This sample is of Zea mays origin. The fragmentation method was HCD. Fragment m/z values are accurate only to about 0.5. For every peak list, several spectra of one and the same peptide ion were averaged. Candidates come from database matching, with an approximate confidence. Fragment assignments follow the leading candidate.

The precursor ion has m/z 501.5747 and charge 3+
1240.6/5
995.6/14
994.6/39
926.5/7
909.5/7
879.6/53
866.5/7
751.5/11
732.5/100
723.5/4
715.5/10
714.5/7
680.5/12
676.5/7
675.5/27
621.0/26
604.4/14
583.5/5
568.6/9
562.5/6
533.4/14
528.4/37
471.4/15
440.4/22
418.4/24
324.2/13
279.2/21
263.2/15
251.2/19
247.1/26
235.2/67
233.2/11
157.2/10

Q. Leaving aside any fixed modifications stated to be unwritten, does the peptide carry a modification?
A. Nope.

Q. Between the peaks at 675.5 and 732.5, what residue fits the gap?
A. For a gap of 57.0, the match is glycine (G), with residue mass 57.0.

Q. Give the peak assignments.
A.
471.4	y4
528.4	y5 +G
675.5	y6 +F
732.5	y7 +G
879.6	y8 +F
440.4	y8++
994.6	y9 +D
1240.6	y11 +DM
621.0	y11++
263.2	b2 +VY
714.5	y7-H2O
715.5	y7-NH3
235.2	a2
676.5	y6 isotope
995.6	y9 isotope

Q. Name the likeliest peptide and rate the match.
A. VYDMDFGFGRPAK (very high, 99%)

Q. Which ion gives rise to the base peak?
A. The identity of the m/z 732.5 peak is y7: the last 7 residues (GFGRPAK), charge 1+.

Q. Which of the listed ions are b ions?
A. b2.

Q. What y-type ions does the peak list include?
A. y4, y5, y6, y7, y8, y9 and y11.

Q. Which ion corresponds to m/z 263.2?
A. m/z 263.2 is b2: the first 2 residues (VY), charge 1+.